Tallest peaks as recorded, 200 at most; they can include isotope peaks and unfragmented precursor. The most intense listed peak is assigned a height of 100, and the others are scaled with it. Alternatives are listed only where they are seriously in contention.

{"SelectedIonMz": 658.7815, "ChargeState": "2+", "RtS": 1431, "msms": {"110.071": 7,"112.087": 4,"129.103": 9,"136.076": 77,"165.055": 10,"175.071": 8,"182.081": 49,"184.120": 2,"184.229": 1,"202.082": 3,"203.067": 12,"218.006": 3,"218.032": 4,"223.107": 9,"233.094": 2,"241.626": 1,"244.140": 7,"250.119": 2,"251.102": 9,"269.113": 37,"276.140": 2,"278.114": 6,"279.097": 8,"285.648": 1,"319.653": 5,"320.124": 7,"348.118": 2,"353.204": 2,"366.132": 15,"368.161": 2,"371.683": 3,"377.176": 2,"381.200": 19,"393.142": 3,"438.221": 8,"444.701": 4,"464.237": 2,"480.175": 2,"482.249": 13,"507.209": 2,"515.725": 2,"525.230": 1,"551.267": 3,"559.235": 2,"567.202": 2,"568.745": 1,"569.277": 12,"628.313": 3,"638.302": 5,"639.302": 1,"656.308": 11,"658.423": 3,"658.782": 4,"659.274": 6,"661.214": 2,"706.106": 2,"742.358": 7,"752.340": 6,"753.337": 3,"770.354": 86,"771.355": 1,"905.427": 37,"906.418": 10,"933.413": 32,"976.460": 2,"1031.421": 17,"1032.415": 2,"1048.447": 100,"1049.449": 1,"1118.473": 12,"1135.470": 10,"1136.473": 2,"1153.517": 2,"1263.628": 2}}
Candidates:
- RSHTSSNYDSY	very high
Elemental formula: C54H77N17O22
Mass error: +4.2 ppm
Bonds covered: 9 of 10
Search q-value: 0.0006
Protein: Cyclin-dependent kinase 12 (CDK12, Q9NYV4)
Location: 252-262
Protein's organism: Homo sapiens
Order taken from the database: R1-S2
Peaks accounted for:
182.081  y1+
269.113  y2+
244.140  b2+
381.200  b3+
482.249  b4+
569.277  b5+
656.308  b6+
770.354  b7+
933.413  b8+
1048.447  b9+
1135.470  b10+
251.102  y2-H2O+
366.132  y3-H2O+
464.237  b4-H2O+
551.267  b5-H2O+
276.140  b5-H2O++
638.302  b6-H2O+
319.653  b6-H2O++
752.340  b7-H2O+
1031.421  b9-NH3+
515.725  b9-H2O++
559.235  b10-H2O++
353.204  a3+
628.313  a6+
742.358  a7+
905.427  a8+
658.782  p++
175.071  internal SS
202.082  internal SN
203.067  internal DS
250.119  internal NY-CO
278.114  internal NY
279.097  internal YD
393.142  internal NYD
480.175  internal SNYD
110.071  H immonium
112.087  R-NH3 immonium
136.076  Y immonium
639.302  b6-H2O+ iso1
753.337  b7-H2O+ iso1
771.355  b7+ iso1
1049.449  b9+ iso1
1136.473  b10+ iso1

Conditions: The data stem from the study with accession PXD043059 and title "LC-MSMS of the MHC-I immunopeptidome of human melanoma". In terms of species, the sample is from Homo sapiens. Experimental condition: extract: MHC class I immunoprecipitated peptides. No enzymatic digestion preceded the measurement of these peptides. MS used: orbitrap.